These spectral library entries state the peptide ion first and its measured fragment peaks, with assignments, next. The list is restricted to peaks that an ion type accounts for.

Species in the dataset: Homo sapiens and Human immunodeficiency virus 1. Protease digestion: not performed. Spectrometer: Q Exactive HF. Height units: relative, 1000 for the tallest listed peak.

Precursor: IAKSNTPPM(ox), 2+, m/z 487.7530
{70.065, 493} "imm(P)",
{74.060, 194} "imm(T)",
{84.081, 993} "imm(K-NH3)",
{86.096, 970} "imm(L/I)",
{157.133, 245} "a2",
{166.053, 154} "y1",
{185.128, 200} "b2",
{263.105, 619} "y2",
{296.160, 150} "y3-CH4SO",
{360.157, 1000} "y3",
{397.207, 75} "y4-CH4SO",
{615.345, 156} "b6",
{694.387, 147} "b7-H2O"
Match confidence: probable

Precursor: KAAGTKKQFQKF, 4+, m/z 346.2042
{101.071, 31} "imm(Q)",
{120.081, 1000} "imm(F)",
{166.086, 149} "y1",
{200.139, 18} "b2",
{277.154, 20} "y2-NH3",
{294.181, 98} "y2",
{311.171, 62} "b4-NH3",
{404.229, 49} "y3-H2O",
{405.213, 60} "y3-NH3",
{422.240, 22} "y3",
{547.311, 35} "y9-H2O²⁺",
{557.340, 18} "b6",
{569.308, 30} "y4",
{697.365, 18} "y5",
{825.461, 76} "y6",
{936.526, 63} "y7-NH3",
{953.557, 60} "y7",
{1054.603, 19} "y8",
{1071.592, 40} "b10-NH3",
{1088.620, 64} "b10",
{1094.597, 69} "y9-NH3",
{1111.624, 252} "y9",
{1164.651, 44} "y10-H2O",
{1182.662, 262} "y10",
{1199.689, 83} "b11-NH3",
{1253.698, 131} "y11"
Match confidence: confident

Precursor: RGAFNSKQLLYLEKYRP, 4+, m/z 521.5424
{215.139, 19} "internal LE-CO",
{242.150, 19} "internal QL",
{243.134, 150} "internal LE",
{249.160, 31} "internal LY-CO",
{272.172, 23} "y2",
{277.155, 17} "internal LY",
{285.167, 33} "b3",
{355.234, 21} "internal QLL",
{372.693, 18} "b7-NH3²⁺",
{404.241, 18} "a4",
{432.236, 69} "b4",
{435.235, 142} "y3",
{492.773, 19} "b9-H2O²⁺",
{546.280, 117} "b5",
{546.302, 15} "y4-NH3",
{563.330, 199} "y4",
{605.316, 59} "a6",
{615.300, 15} "b6-H2O",
{616.282, 26} "b6-NH3",
{633.310, 109} "b6",
{652.872, 28} "y10-H2O²⁺",
{653.365, 85} "y10-NH3²⁺",
{674.361, 98} "y5-H2O",
{692.372, 265} "y5",
{761.404, 71} "b7",
{787.446, 27} "y6-H2O",
{805.456, 167} "y6",
{889.462, 61} "b8",
{968.520, 172} "y7",
{1002.549, 108} "b9",
{1081.604, 104} "y8",
{1087.638, 64} "a10",
{1115.633, 104} "b10",
{1194.684, 82} "y9",
{1250.697, 58} "a11",
{1261.671, 22} "b11-NH3",
{1278.694, 95} "b11",
{1322.745, 134} "y10",
{1450.839, 18} "y11",
{1537.870, 29} "y12",
{2083.145, 1000} "precursor"
Match confidence: confident

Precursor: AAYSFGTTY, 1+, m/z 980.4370
{136.074, 401} "imm(Y)",
{265.118, 91} "y2-H2O",
{283.129, 308} "y2",
{306.145, 397} "b3",
{322.140, 98} "internal AYS",
{365.182, 86} "a4",
{366.166, 136} "y3-H2O",
{375.166, 714} "b4-H2O",
{393.177, 552} "b4",
{407.193, 295} "internal FGTT",
{423.188, 446} "y4-H2O",
{441.198, 110} "y4",
{455.193, 92} "internal YSFG",
{512.250, 309} "a5",
{522.235, 587} "b5-H2O",
{540.245, 292} "b5",
{569.272, 153} "a6",
{570.256, 563} "y5-H2O",
{579.256, 351} "b6-H2O",
{588.267, 791} "y5",
{597.266, 338} "b6",
{657.288, 408} "y6-H2O",
{670.319, 172} "a7",
{675.298, 375} "y6",
{680.303, 882} "b7-H2O",
{698.313, 399} "b7",
{781.351, 1000} "b8-H2O",
{799.362, 211} "b8",
{820.350, 198} "y7-H2O",
{838.362, 280} "y7",
{962.425, 642} "precursor-H2O"
Match confidence: confident

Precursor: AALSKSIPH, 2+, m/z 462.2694
{70.065, 302} "imm(P)",
{84.081, 376} "imm(K-NH3)",
{86.096, 1000} "imm(L/I)",
{110.071, 281} "imm(H)",
{115.086, 107} "a2",
{143.081, 127} "b2",
{156.076, 223} "y1",
{157.133, 62} "internal AL-CO",
{173.128, 35} "internal LS-CO",
{185.128, 68} "internal AL",
{201.123, 34} "internal LS",
{211.144, 40} "internal IP",
{216.134, 54} "internal SK",
{235.119, 129} "y2-H2O",
{253.129, 305} "y2",
{254.149, 12} "internal ALS-H2O",
{256.165, 42} "b3",
{272.160, 82} "internal ALS",
{311.207, 10} "internal LSK-H2O",
{329.218, 13} "internal LSK",
{343.197, 27} "b4",
{366.212, 11} "y3",
{416.249, 17} "internal LSKS",
{453.245, 32} "y4",
{540.312, 12} "b6-H2O",
{558.322, 13} "b6",
{581.337, 70} "y5",
{653.397, 32} "b7-H2O",
{668.371, 175} "y6",
{671.406, 29} "b7",
{763.444, 33} "y7-H2O",
{768.460, 13} "b8",
{781.451, 245} "y7",
{852.492, 98} "y8",
{923.526, 296} "precursor"
Match confidence: confident